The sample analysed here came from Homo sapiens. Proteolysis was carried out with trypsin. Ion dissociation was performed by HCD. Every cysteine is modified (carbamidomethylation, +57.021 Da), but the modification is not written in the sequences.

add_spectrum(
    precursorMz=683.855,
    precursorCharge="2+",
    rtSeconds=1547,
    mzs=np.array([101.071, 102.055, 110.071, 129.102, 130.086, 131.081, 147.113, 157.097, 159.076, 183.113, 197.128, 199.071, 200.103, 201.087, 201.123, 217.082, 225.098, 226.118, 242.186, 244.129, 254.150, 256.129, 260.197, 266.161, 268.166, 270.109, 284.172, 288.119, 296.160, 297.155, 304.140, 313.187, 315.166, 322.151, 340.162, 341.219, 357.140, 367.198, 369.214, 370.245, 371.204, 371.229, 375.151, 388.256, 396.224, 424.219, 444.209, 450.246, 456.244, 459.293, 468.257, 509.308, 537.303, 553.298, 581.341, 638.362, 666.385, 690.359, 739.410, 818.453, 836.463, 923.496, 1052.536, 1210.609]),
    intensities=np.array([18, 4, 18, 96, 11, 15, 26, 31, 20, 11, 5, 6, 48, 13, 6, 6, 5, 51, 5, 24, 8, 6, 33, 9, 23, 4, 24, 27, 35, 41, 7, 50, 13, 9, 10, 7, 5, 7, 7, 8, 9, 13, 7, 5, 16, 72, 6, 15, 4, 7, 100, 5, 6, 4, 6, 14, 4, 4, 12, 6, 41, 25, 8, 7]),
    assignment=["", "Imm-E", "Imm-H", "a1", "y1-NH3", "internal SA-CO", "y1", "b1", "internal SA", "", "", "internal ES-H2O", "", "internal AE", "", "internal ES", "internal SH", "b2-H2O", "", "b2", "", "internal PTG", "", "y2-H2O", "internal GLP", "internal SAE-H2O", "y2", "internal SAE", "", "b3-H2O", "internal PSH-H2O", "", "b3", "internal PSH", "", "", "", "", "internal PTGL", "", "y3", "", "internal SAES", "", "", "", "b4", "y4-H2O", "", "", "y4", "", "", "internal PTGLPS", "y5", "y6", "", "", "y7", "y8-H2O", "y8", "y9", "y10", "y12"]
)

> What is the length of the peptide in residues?
The peptide has 13 residues.

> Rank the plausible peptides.
(+43.01)-ISAESPTGLPSHK (99%)